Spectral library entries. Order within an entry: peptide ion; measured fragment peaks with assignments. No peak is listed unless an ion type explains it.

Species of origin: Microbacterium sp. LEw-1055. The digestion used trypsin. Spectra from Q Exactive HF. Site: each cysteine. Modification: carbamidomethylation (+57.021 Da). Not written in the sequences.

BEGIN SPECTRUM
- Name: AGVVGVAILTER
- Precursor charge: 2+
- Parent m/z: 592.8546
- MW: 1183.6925
    m/z (Th)        Abund   annotation
--------------------------------------
      84.045            5 E-H2O immonium
      86.097          100 L/I immonium
     129.066           10          b2+
     129.102           23    int GV-CO
     157.097            5       int GV
     157.134            6    int AI-CO
     158.093            6      y1-NH3+
     171.149            9    int VV-CO
     175.118           38          y1+
     185.129            5       int AI
     199.144            5       int VV
     200.141            6          a3+
     228.134           89          b3+
     256.166            8      int GVV
     341.218            8     int GVAI
     356.231           16          a5+
     384.222            8          b5+
     405.211            6          y3+
     518.292           20          y4+
     631.378           32          y5+
     702.412           59          y6+
     801.477           20          y7+
     858.502           97          y8+
     957.577           23          y9+
END SPECTRUM
Confidence: 99%